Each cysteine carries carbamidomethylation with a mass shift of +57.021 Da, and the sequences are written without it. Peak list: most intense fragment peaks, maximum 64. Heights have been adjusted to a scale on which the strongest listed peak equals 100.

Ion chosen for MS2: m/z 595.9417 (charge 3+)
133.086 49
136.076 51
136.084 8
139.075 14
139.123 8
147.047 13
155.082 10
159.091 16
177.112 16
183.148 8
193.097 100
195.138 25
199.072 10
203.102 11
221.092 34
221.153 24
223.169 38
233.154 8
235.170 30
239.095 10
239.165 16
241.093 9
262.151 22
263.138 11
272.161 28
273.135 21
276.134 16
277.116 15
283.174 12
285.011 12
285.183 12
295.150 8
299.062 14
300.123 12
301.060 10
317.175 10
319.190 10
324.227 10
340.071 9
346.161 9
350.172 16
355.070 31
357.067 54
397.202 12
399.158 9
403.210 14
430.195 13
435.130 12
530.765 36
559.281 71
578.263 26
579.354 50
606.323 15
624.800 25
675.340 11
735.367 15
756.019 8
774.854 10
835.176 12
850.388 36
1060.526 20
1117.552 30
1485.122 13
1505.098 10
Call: GYESTMGPIDESKESR (prob. 0.95)
Theoretical neutral mass: 1784.7887 Da
Backbone bonds with an ion: 8 of 15
Assignments: 193.10 [a2], 559.28 [y10++], 136.08 [imm Y], 850.39 [y7], 530.77 [y9++], 221.09 [b2], 1117.55 [y10], 624.80 [y11++], 262.15 [y2], 1060.53 [y9], 735.37 [y6], 606.32 [y5], 774.85 [y14-NH3++], 295.15 [y5-NH3++]

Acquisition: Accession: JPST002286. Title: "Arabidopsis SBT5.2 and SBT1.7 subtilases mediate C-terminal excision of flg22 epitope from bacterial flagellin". The proteins had been digested by trypsin. Acquisition: HCD on Q Exactive.